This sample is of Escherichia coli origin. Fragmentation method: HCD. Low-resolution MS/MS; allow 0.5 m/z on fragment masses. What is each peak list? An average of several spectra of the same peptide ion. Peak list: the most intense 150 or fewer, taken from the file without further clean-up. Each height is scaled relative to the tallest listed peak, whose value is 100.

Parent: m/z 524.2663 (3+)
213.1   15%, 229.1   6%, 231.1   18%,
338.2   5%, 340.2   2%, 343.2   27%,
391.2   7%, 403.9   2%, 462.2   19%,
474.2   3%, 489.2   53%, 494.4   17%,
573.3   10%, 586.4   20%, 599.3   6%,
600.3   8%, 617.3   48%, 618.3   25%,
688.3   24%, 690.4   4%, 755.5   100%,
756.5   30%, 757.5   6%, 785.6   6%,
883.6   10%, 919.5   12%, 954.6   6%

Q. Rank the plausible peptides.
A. DPEFQAQFNDLL(+6.02)K (99%)

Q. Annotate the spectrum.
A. 213.1 b2, 489.2 b4, 494.4 y4, 599.3 b5-H2O, 600.3 b5-NH3, 617.3 b5, 618.3 b5 M+1, 688.3 b6, 755.5 y6, 756.5 y6 M+1, 883.6 y7, 954.6 y8